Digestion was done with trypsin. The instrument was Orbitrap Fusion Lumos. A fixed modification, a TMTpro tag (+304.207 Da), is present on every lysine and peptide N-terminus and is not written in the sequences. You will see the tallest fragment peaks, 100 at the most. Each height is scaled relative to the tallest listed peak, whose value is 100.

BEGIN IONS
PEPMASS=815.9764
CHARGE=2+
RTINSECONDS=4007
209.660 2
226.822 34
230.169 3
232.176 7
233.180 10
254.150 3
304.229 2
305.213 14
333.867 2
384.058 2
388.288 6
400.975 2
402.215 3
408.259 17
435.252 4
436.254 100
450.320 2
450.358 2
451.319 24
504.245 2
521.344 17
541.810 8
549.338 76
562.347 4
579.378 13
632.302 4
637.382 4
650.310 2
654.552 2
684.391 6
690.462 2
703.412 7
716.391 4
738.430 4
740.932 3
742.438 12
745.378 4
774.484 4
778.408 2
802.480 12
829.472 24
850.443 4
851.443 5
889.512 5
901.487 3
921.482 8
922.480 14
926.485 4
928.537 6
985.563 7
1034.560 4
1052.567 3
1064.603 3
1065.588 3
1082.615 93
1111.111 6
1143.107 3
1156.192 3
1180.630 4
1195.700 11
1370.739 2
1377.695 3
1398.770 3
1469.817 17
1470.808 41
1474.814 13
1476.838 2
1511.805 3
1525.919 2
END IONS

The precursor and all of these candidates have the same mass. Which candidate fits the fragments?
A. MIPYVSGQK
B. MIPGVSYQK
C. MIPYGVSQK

B, namely MIPGVSYQK.

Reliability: 99%
Fragment assignments: internal-PGV at 254.150 | whole tag at 305.213 | a1 at 408.259 | b1 at 436.254 | y1 at 451.319 | internal-PGVSY at 504.245 | a2 at 521.344 | y7^2 at 541.810 | b2 at 549.338 | y2-NH3 at 562.347 | y2 at 579.378 | internal-PGVSYQ at 632.302 | b4 at 703.412 | y3 at 742.438 | a5 at 774.484 | b5 at 802.480 | y4 at 829.472 | b6 at 889.512 | y5 at 928.537 | y6 at 985.563 | b7-H2O at 1034.560 | b7 at 1052.567 | y7-H2O at 1064.603 | y7-NH3 at 1065.588 | y7 at 1082.615 | b8 at 1180.630 | y8 at 1195.700